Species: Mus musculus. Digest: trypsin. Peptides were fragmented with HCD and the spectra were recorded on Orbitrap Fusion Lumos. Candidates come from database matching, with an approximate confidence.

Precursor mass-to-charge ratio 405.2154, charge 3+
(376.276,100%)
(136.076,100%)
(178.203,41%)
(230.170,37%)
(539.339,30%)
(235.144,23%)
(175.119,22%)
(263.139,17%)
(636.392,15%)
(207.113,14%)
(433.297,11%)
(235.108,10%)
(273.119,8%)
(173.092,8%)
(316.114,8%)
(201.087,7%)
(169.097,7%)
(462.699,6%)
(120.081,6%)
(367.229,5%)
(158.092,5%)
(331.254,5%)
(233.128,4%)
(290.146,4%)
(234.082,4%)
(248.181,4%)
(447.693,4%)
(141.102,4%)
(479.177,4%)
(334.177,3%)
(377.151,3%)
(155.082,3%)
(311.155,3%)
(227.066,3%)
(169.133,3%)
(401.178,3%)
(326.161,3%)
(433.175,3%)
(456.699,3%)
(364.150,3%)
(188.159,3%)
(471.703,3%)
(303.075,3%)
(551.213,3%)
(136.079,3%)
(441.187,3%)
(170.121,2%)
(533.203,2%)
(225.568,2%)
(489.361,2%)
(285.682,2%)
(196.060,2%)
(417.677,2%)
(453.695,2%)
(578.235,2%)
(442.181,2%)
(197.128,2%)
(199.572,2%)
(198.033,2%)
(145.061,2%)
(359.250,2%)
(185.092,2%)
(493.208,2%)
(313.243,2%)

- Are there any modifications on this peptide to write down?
  Yes, namely a TMT 6/10/11-plex tag on K8.

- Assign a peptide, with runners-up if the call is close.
  VYAEDPYK[TMT6plex] - fairly high

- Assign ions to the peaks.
  imm Y 136.076; int. AE-CO 173.092; int. AE 201.087; int. YA-CO 207.113; whole tag 230.170; int. YA 235.108; a2 235.144; b2 263.139; int. AED 316.114; b3 334.177; y1-NH3 359.250; int. YAE 364.150; y1 376.276; int. YAED 479.177; y2 539.339; y3 636.392

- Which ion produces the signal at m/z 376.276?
  Ion: y1. m/z: 376.276. Corresponds to the last residue (K), charge 1+.

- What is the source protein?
  Propionyl-CoA carboxylase alpha chain, mitochondrial (Pcca, Q91ZA3), residues 396 to 403.

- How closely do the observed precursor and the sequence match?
  That is an error of +1.2 ppm, since the calculated m/z is 405.2149.

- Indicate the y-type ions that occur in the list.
  y1, y2 and y3.